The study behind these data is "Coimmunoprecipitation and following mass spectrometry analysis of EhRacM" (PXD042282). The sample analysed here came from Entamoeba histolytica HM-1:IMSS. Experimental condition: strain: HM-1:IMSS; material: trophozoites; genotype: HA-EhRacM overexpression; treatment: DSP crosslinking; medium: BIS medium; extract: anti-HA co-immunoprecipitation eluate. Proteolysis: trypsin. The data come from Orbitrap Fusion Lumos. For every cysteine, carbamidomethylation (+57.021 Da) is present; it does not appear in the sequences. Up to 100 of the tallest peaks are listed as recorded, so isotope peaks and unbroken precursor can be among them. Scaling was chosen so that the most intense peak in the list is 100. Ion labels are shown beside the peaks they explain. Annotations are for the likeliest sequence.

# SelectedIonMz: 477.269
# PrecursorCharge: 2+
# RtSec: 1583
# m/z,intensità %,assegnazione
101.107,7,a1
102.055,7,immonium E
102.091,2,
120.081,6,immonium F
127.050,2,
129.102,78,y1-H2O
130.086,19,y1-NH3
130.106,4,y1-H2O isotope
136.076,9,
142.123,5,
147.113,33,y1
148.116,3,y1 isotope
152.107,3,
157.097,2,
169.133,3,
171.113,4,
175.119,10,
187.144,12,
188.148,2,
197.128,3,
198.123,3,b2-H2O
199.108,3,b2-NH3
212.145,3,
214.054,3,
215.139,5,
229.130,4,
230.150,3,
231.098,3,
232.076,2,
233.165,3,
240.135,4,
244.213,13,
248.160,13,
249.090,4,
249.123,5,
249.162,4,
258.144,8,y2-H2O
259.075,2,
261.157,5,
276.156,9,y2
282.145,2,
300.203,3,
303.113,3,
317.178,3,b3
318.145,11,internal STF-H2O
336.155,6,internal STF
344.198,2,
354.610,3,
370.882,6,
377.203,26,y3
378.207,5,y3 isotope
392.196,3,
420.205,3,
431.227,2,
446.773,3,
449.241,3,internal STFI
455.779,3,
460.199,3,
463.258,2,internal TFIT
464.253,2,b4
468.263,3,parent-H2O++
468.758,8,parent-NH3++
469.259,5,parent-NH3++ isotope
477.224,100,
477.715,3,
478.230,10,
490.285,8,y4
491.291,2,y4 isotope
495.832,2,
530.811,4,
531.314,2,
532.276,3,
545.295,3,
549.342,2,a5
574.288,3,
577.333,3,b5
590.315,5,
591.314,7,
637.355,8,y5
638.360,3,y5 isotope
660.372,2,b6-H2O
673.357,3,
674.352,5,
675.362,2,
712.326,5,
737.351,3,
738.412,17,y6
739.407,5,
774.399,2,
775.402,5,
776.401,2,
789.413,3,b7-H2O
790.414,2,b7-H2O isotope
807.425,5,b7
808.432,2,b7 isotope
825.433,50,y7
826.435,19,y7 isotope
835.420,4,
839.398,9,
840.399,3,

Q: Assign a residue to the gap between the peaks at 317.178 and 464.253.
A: Observed difference: 147.075. Matching residue: phenylalanine (F). Residue mass: 147.068.

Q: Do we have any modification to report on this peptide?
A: No modifications to list.

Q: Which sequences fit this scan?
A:
- KSTFITEK, probability 99%

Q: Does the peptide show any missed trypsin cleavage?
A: The missed-cleavage count is 1, with no cut after K1.

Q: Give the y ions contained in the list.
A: y1, y2, y3, y4, y5, y6 and y7.

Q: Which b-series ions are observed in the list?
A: b3, b4, b5 and b7.